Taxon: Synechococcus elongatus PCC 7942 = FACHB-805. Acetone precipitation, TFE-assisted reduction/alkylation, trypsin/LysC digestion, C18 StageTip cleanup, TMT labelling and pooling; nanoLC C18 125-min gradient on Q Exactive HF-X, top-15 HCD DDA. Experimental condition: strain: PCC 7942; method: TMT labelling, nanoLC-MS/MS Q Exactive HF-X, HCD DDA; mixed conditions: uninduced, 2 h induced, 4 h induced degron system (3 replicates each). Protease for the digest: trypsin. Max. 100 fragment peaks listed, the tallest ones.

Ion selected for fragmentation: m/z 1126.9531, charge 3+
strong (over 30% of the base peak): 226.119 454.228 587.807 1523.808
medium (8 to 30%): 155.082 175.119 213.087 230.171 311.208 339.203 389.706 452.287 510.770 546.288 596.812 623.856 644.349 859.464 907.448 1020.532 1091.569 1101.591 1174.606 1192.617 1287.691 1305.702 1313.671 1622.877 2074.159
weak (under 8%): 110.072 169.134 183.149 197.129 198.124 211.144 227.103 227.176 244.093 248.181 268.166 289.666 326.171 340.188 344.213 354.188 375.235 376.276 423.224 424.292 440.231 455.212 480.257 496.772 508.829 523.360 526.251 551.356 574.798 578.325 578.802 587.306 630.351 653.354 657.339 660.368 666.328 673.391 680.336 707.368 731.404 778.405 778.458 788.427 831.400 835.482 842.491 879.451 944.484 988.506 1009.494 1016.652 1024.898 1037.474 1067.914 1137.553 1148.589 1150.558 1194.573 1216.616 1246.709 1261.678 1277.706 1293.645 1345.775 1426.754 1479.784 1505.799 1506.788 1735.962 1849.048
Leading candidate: [TMT6plex]-NPHEAEIATIPGAILVPLPDIEAGAGVETVR
Probability: 0.99
Elemental formula: C148[13C]4H249N38[15N]O47
Monoisotopic mass: 3377.8398 Da
Measured neutral mass: 3377.837 Da
Order not fixed by the main ion series: P2-H3, P11-A13, G26-E28, T29-V30
Ions assigned: {"immonium H": 110.07, "int PG": 155.08, "int VP-CO": 169.13, "y1": 175.12, "int IP-CO": 183.15, "int VP": 197.13, "int IP": 211.14, "int PD": 213.09, "int PGA": 226.12, "int IL": 227.18, "cleaved tag": 230.17, "int IPG": 268.17, "b3^2": 289.67, "int LPD": 326.17, "int IPGA": 339.20, "b1": 344.21, "b4^2": 354.19, "y3": 375.24, "b5^2": 389.71, "int PLPD": 423.22, "int PGAIL": 452.29, "b6^2": 454.23, "int PDIE": 455.21, "b7^2": 510.77, "int PDIEA": 526.25, "b8^2": 546.29, "int PGAILV": 551.36, "b3": 578.33, "b9-H2O^2": 587.81, "b9^2": 596.81, "b10-H2O^2": 644.35, "b10^2": 653.35, "y13^2": 657.34, "y6": 660.37, "b4": 707.37, "y7": 731.40, "b5": 778.41, "y8": 788.43, "y9": 859.46, "a6": 879.45, "b6": 907.45, "y10": 988.51, "b7": 1020.53, "b8": 1091.57, "y11": 1101.59, "b9-H2O": 1174.61, "b9": 1192.62, "y12": 1216.62, "a10": 1277.71, "b10-H2O": 1287.69, "b10": 1305.70, "y13": 1313.67, "y14": 1426.75, "y15-H2O": 1505.80, "y15-NH3": 1506.79, "y15": 1523.81, "y16": 1622.88, "y17": 1735.96, "y18": 1849.05, "y21": 2074.16}